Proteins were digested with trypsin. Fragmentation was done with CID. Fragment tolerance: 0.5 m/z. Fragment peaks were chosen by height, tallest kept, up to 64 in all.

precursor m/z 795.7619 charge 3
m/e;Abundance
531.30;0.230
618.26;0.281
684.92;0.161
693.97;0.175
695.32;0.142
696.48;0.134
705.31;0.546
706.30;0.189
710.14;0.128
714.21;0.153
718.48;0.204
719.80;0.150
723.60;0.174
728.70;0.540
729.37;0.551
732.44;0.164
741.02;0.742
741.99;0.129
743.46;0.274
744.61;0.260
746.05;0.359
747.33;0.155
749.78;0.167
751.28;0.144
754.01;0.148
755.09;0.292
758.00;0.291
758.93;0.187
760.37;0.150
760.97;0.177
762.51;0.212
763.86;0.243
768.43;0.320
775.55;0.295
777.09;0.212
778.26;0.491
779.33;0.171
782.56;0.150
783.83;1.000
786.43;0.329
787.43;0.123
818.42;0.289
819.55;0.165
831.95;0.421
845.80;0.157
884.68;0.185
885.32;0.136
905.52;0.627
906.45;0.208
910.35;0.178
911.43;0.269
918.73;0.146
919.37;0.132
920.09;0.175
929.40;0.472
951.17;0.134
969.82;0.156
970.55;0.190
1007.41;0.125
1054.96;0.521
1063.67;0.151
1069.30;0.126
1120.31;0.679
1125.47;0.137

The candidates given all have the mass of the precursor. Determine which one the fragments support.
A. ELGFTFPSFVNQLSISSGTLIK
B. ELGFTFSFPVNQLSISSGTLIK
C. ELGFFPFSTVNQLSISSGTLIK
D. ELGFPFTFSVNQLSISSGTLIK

Choose B, ELGFTFSFPVNQLSISSGTLIK.

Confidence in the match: confident, 99%
Interpreted peaks: 531.30 is y5 | 618.26 is y6 | 705.31 is y7 | 818.42 is y8 | 905.52 is y9 | 729.37 is y14^2 | 695.32 is b6 | 929.40 is b8 | 1125.47 is b10 | 741.02 is b13^2 | 884.68 is b16^2 | 1120.31 is b21^2 | 831.95 is b15-18^2 | 706.30 is y7 isotope | 819.55 is y8 isotope | 906.45 is y9 isotope